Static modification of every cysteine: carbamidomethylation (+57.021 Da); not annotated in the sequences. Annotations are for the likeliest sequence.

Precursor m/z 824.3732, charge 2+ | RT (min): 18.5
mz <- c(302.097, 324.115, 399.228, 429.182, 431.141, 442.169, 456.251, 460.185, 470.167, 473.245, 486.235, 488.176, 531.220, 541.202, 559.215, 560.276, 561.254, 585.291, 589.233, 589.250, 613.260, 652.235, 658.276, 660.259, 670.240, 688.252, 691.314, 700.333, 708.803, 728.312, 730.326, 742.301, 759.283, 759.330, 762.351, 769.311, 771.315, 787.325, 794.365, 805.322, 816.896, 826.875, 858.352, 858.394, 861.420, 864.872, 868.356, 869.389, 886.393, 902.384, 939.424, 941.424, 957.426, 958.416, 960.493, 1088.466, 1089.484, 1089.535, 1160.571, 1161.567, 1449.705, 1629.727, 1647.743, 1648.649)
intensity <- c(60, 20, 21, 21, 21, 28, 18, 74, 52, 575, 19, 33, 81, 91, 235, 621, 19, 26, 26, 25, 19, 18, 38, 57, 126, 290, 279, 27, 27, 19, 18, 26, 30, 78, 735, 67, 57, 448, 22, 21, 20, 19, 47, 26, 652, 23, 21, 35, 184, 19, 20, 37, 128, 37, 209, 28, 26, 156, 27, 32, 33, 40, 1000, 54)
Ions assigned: 473.25 (y5) | 560.28 (y6 +S) | 691.31 (y7 +M) | 762.35 (y8 +A) | 861.42 (y9 +V) | 960.49 (y10 +V) | 1089.54 (y11 +E) | 1160.57 (y12 +A) | 302.10 (b3 +EGD) | 488.18 (b4 +W) | 559.22 (b5 +A) | 688.25 (b6 +E) | 787.33 (b7 +V) | 886.39 (b8 +V) | 957.43 (b9 +A) | 1088.47 (b10 +M) | 470.17 (b4-H2O) | 541.20 (b5-H2O) | 670.24 (b6-H2O) | 769.31 (b7-H2O) | 939.42 (b9-H2O) | 531.22 (a5) | 660.26 (a6) | 759.33 (a7) | 858.39 (a8) | 1647.74 (precursor) | 486.24 (int WAEV) | 1161.57 (y12 isotope)
Putative peptide: EGDWAEVVAMSPGSGR
ID confidence: 99%
Modifications: none
Mass error: -2.4 ppm
Explained intensity: 86%
Bond coverage: 9 of 15
Species: Akkermansia muciniphila
Observed mass: 1646.732 Da

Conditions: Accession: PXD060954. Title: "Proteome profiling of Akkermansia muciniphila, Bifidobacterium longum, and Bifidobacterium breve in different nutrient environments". Sample species: Akkermansia muciniphila ATCC BAA-835. Sample details: strain: ATCC BAA-835; treatment: monoculture; medium: BHI base medium; material: cell pellet; time: 24 h. The proteins underwent trypsin digestion. The data come from timsTOF Pro.